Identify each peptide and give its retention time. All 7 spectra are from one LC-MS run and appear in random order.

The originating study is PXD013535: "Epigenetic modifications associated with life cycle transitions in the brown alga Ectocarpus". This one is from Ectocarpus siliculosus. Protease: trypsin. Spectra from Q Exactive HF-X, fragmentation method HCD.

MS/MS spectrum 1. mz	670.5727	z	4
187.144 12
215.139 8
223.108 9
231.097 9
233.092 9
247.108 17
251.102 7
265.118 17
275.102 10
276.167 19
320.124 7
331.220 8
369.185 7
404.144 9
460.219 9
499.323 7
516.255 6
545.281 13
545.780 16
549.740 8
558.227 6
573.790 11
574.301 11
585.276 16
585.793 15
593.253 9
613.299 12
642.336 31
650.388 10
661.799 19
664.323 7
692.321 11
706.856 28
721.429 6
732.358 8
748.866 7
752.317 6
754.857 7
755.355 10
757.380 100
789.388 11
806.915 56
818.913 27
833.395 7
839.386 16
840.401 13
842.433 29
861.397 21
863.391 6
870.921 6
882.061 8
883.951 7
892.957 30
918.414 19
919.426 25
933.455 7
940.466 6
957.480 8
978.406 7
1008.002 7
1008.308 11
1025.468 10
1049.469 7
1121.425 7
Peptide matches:
- YSSPTETETAVTELNNTMLHERR: 0.99
Ion assignments:
- 757.380: y12 2+
- 806.915: y13 2+
- 642.336: y10 2+
- 892.957: y15 2+
- 842.433: y14 2+
- 706.856: y11 2+
- 585.793: y9 2+
- 460.219: int(NTML)
- 223.108: a2
- 233.092: b2-H2O
- 231.097: int(TE)
- 331.220: y2
- 957.480: y16 2+
- 883.951: y15-H2O 2+
- 978.406: b9-H2O
- 251.102: b2
- 748.866: y12-NH3 2+
- 320.124: b3-H2O
- 1008.002: y17 2+
Probable co-eluting peptide: KSIGLPEEKWFVSDDTR, 3+, precursor 669.68. Ions: y2 276.167, b5 499.323, y5 593.253, y6 692.321, y7 839.386, y8 1025.468
Retention time: 57.1 min

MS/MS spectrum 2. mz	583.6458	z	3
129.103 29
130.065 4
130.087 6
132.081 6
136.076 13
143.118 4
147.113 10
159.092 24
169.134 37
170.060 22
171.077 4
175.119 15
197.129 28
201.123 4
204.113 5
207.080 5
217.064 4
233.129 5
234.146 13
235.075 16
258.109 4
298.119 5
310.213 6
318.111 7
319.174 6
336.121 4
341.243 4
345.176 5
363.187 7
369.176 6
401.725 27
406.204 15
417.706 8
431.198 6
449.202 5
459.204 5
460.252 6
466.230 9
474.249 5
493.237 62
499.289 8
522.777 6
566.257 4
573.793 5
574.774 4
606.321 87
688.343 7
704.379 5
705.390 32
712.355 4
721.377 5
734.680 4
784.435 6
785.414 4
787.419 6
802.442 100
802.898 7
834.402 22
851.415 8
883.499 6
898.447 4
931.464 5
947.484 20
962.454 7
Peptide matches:
- M[Oxidation]STLKEQLPVLSSGSR: 0.99
Ion assignments:
- 802.442: y8
- 606.321: y6
- 493.237: y5
- 169.134: int(PV-CO)
- 705.390: y7
- 197.129: int(PV)
- 401.725: y8 2+
- 834.402: b7
- 947.484: b8
- 235.075: b2
- 175.119: y1
- 406.204: y4
- 499.289: int(LKEQ)
- 417.706: b7 2+
- 318.111: b3-H2O
- 688.343: b6-H2O
- 784.435: y8-H2O
- 310.213: int(LPV)
- 431.198: b4-H2O
- 522.777: b9 2+
- 319.174: y3
- 345.176: int(LSSG)
- 207.080: a2
- 449.202: b4
- 474.249: b8 2+
- 201.123: int(LS)
- 217.064: b2-H2O
- 785.414: y8-NH3
- 336.121: b3
- 258.109: int(EQ)
- 171.077: b2-CH4SO
Retention time: 48.0 min

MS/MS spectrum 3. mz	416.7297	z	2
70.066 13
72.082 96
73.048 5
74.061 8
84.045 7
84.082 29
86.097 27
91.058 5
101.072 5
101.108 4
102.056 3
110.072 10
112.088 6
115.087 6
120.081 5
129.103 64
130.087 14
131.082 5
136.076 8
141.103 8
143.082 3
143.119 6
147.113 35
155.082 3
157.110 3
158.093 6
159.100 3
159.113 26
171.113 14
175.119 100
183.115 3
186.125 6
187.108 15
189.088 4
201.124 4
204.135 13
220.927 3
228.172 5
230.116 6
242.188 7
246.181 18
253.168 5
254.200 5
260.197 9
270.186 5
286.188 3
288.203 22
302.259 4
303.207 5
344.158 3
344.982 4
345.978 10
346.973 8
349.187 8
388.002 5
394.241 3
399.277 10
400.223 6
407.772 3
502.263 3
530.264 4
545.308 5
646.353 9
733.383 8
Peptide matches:
- VSTQNVGK: 0.99
Ion assignments:
- 72.082: immonium V
- 129.103: y1-H2O
- 147.113: y1
- 84.082: immonium K-NH3
- 159.113: a2
- 187.108: b2
- 130.087: y1-NH3
- 204.135: y2
- 646.353: y6
- 733.383: y7
- 74.061: immonium T
- 84.045: immonium Q-NH3
- 400.223: y4-NH3
- 186.125: y2-H2O
- 303.207: y3
- 101.072: immonium Q
- 545.308: y5
- 530.264: b5
- 101.108: immonium K
- 344.158: int(TQN)
- 502.263: a5
Retention time: 18.6 min

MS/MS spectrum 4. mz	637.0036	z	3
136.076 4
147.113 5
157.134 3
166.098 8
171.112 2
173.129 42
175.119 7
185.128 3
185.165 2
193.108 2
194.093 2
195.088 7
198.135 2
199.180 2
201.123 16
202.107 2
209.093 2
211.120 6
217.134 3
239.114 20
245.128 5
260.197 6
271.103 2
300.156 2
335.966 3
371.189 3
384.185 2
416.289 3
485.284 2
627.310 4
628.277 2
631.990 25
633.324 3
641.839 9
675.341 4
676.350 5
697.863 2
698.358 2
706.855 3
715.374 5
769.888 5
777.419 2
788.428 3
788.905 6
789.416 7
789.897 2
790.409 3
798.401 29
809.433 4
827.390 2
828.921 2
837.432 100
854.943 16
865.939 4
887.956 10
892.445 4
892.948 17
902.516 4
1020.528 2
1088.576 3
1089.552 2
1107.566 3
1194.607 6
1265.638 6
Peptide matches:
- SLIGGSSLSSKDTMEGVLK: 0.99
Ion assignments:
- 173.129: a2
- 798.401: y16 2+
- 201.123: b2
- 854.943: y17 2+
- 1194.607: y11
- 260.197: y2
- 769.888: y15 2+
- 147.113: y1
- 892.445: y8
- 1107.566: y10
- 416.289: y4
- 777.419: y7
- 697.863: y13 2+
- 1089.552: y10-H2O
Retention time: 58.2 min

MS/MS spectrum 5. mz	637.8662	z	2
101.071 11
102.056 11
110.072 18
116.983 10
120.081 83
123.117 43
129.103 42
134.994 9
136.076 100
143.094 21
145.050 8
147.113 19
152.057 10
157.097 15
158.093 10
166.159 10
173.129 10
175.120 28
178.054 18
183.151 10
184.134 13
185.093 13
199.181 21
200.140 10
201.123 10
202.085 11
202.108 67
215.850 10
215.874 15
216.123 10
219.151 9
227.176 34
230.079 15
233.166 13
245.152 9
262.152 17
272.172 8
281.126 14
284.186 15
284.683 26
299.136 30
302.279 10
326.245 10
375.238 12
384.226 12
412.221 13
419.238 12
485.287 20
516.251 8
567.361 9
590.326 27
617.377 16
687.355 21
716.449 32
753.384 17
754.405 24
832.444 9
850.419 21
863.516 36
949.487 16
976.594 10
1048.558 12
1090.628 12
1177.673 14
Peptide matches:
- PSNLFVVVFPR: 0.99
Ion assignments:
- 120.081: immonium F
- 863.516: y7
- 716.449: y6
- 299.136: b3
- 175.120: y1
- 617.377: y5
- 157.097: a2
- 281.126: b3-H2O
- 1177.673: y10
- 185.093: b2
- 412.221: b4
- 384.226: a4
- 419.238: y3
- 976.594: y8
- 158.093: y1-NH3
- 272.172: y2
Retention time: 82.2 min

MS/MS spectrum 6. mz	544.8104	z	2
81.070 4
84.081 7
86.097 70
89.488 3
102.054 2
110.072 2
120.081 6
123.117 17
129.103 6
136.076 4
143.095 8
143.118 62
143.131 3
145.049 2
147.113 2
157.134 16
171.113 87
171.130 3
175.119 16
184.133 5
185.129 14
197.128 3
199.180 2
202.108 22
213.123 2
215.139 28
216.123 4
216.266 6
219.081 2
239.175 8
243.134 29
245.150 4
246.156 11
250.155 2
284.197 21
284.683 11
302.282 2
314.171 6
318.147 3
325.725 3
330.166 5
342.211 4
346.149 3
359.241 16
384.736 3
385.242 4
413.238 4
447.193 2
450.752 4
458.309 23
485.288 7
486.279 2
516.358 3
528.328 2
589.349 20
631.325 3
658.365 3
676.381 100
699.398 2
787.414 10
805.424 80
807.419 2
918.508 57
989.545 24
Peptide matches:
- VALESMVLAR: 0.99
Ion assignments:
- 676.381: y6
- 171.113: b2
- 805.424: y7
- 86.097: immonium L/I
- 143.118: a2
- 918.508: y8
- 243.134: int(LE)
- 215.139: int(LE-CO)
- 989.545: y9
- 458.309: y4
- 284.197: b3
- 589.349: y5
- 175.119: y1
- 359.241: y3
- 157.134: int(AL-CO)
- 185.129: int(AL)
- 246.156: y2
- 787.414: y7-H2O
- 314.171: int(ALE)
- 330.166: int(LES)
- 342.211: y3-NH3
- 450.752: y8-H2O 2+
- 413.238: b4
- 385.242: a4
- 318.147: int(SMV)
- 658.365: y6-H2O
- 447.193: int(ESMV)
- 219.081: int(SM)
- 102.054: immonium E
Retention time: 61.7 min

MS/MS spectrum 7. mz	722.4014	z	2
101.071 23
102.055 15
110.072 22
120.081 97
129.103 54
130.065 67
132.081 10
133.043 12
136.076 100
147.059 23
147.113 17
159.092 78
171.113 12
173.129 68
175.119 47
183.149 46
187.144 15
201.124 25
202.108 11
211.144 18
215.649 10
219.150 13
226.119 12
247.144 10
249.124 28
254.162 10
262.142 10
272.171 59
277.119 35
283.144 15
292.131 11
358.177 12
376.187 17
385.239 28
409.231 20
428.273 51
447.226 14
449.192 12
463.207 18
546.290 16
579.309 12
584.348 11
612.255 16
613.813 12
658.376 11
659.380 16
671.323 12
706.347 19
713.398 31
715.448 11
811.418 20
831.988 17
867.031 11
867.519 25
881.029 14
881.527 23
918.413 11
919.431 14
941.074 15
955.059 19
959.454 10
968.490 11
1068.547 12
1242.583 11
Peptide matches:
- EFVALDIIDRPR: 0.99
Ion assignments:
- 120.081: immonium F
- 272.171: y2
- 428.273: y3
- 175.119: y1
- 277.119: b2
- 713.398: parent-H2O 2+
- 385.239: y6 2+
- 249.124: a2
- 376.187: b3
- 102.055: a1
- 447.226: b4
- 358.177: b3-H2O
- 584.348: y10 2+
- 254.162: y2-H2O
Retention time: 68.9 min